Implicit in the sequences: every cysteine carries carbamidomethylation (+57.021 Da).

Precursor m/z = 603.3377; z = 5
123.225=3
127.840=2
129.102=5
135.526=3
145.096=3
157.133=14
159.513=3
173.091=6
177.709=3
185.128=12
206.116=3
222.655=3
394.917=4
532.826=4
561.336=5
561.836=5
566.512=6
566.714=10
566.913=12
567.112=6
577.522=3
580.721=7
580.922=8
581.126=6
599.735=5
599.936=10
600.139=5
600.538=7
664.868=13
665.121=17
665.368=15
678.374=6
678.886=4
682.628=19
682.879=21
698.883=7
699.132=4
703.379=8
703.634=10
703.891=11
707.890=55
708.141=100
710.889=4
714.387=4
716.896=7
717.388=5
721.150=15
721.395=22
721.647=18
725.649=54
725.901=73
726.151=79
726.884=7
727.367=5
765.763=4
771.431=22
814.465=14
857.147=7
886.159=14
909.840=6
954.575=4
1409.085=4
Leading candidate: IATASEKGTLIRIFDTSSGHLIQELRR (90%)
Mods: none | Calculated mass: 3011.6516 Da | Error: +0.2 ppm | Share of listed intensity explained: 21% | Protein match: WD repeat domain phosphoinositide-interacting protein 3 (WDR45B, Q5MNZ6) | Neutral mass: 3011.652 Da | Order taken from the database: E6-D15, T16-S18, H20-I22, Q23-E24, L25-R27
Peaks accounted for:
771.43,b22(3+)
886.16,y23(3+)
157.13,a2
185.13,b2
566.91,y25(5+) 2nd isotope
566.71,y25(5+) isotope
599.94,p-17(5+)
580.92,y26(5+) isotope
698.88,y12(2+)
857.15,y22(3+)
580.72,y26(5+)
581.13,y26(5+) 2nd isotope
567.11,y25(5+) 3rd isotope
566.51,y25(5+)
909.84,y24(3+)
600.14,p-17(5+) isotope
599.74,p-18(5+)
561.84,y9(2+) isotope
561.34,y9(2+)
532.83,y8(2+)
222.66,y3(2+)

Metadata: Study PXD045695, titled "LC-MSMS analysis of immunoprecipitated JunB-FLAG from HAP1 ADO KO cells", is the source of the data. Species: Homo sapiens. The study asks whether N-terminal cysteine proteins are acetylated by NatA or oxidised by the oxygen-sensing enzyme ADO. Here, FLAG-tagged JunB was immunoprecipitated from ADO knockout HAP1 cells treated with control siRNA or siRNA against NAA10 or NAA20, with two biological replicates each. The JunB N-terminal acetylation status was then determined by LC-MS/MS. Recorded for this sample: strain: HAP1; material: cells; genotype: ADO knockout, transfected with JUNB-FLAG plasmid; health: chronic myelogenous leukemia derived cell line; treatment: non-targeting control siRNA; dose: 25 nM siRNA; medium: IMDM; extract: JUNB-FLAG immunoprecipitation (Flag-Trap), Arg-C digest. Data were collected with HCD fragmentation on Orbitrap Eclipse.